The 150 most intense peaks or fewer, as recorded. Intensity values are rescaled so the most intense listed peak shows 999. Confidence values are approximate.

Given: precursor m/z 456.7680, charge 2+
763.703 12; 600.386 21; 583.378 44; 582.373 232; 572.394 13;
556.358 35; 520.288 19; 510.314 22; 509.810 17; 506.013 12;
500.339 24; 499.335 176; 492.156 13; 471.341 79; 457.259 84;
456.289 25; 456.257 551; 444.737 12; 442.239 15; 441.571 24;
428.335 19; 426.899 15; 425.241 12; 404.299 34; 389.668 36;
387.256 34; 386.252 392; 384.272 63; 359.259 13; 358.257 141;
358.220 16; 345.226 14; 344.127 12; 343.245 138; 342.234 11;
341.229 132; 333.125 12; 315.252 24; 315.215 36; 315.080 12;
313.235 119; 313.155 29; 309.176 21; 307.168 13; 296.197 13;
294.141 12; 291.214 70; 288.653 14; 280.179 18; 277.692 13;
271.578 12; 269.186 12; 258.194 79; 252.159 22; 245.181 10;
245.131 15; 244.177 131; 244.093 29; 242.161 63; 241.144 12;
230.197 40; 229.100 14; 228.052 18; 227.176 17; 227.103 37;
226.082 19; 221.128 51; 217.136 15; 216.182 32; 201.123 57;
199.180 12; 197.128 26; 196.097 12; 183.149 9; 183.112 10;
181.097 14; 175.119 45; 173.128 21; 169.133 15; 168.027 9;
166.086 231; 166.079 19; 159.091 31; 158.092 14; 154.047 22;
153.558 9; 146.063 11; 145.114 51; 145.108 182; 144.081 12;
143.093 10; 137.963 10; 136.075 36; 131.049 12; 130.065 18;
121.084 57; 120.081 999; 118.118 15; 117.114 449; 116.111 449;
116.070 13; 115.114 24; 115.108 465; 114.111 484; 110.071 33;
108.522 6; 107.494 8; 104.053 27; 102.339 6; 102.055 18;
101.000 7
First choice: [iTRAQ4plex]-IGALTFF
Confidence: 95%
Formula: C43[13C]3H69N8[15N]O10; Calculated monoisotopic mass: 911.5238 Da; Precursor error: -2.6 ppm; Bonds covered: 6 of 6; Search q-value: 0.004; From protein: Long-chain-fatty-acid--CoA ligase ACSBG2 (Acsbg2, Q2XU92); Location: 289-295; Protein's organism: Mus musculus; Precursor neutral mass: 911.521 Da; Specificity: one end was not made by the enzyme
What each peak is:
y(1) 166.086
y(2) 313.155
b(1) 258.194
b(2) 315.215
b(3) 386.252
b(4) 499.335
b(5) 600.386
b(5)-H2O 582.373
a(1) 230.197
a(3) 358.257
a(4) 471.341
immonium F 120.081
cleaved tag 145.108
reporter 114.111
reporter 115.108
reporter 115.114
reporter 116.111
reporter 117.114
reporter iso1 118.118
immonium F iso1 121.084
a(3) iso1 359.259
b(3) iso1 387.256
b(4) iso1 500.339
b(5)-H2O iso1 583.378

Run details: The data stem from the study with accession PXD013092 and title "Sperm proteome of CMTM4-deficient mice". Source species: Mus musculus. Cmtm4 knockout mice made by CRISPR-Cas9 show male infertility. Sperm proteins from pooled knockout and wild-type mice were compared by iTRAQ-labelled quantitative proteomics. Conditions of this sample: material: sperm; itraq mix: Cmtm4 knockout and wild type. Protease used: trypsin. Instrument: Q Exactive.